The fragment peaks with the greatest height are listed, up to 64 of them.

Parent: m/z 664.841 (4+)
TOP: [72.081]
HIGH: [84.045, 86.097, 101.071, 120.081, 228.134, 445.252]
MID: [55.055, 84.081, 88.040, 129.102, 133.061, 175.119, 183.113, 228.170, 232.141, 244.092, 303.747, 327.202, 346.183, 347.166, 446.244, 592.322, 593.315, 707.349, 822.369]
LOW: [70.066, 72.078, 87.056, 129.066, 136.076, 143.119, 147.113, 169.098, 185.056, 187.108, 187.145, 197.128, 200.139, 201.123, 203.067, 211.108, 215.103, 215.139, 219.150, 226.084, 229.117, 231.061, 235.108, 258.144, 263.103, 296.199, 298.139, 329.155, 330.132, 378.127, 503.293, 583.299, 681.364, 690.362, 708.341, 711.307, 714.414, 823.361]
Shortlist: {"LNVKPLM(ox)SHELTLDQVDDFVNGR": "99%"}
Chemical formula: C115H186N32O38S | Monoisotopic mass: 2655.3327 Da | Matched intensity: 82% | Cleavages seen: 11 of 22 | From protein: Threonine dehydrogenase or Mannitol dehydrogenase (Mdh) (FTRO_0013510, A0A3F3GZ18) | Taxon: Fructobacillus tropaeoli | Precursor neutral mass: 2655.335 Da | Order taken from the database: L1-N2, K4-E10, L11-T12, L13-V16
Peak identities:
| m/z | ion |
|---|---|
| 70.066 | imm(P) |
| 72.081 | imm(V) |
| 84.045 | imm(E-H2O) |
| 84.081 | imm(K-NH3) |
| 86.097 | imm(L/I) |
| 87.056 | imm(N) |
| 88.040 | imm(D) |
| 101.071 | imm(Q) |
| 120.081 | imm(F) |
| 175.119 | y1 |
| 187.108 | int. VD-CO |
| 187.145 | int. LT-CO |
| 197.128 | int. LT-H2O |
| 200.139 | a2 |
| 201.123 | int. LD-CO |
| 203.067 | int. DD-CO |
| 211.108 | b2-NH3 |
| 215.103 | int. VD |
| 215.139 | int. LT |
| 219.150 | b4-H2O++ |
| 228.134 | b2 |
| 228.170 | int. VK |
| 229.117 | int. LD |
| 231.061 | int. DD |
| 232.141 | y2 |
| 235.108 | int. DF-CO |
| 244.092 | int. DQ |
| 263.103 | int. DF |
| 327.202 | b3 |
| 329.155 | y3-NH3 |
| 330.132 | int. VDD |
| 346.183 | y3 |
| 378.127 | int. DDF |
| 445.252 | y4 |
| 583.299 | b10++ |
| 592.322 | y5 |
| 681.364 | b12-H2O++ |
| 690.362 | b12++ |
| 707.349 | y6 |
| 822.369 | y7 |

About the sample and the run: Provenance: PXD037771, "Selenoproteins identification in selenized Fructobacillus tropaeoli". Biological source: Fructobacillus tropaeoli. Sample details: strain: CRL 2034; material: cell-free extract; medium: MRSf; time: 24 h growth; extract: size-exclusion chromatography selenium peak fraction, trypsin digest. For digestion, trypsin was used. The fragmentation method was HCD, and the measurements were made on Q Exactive HF.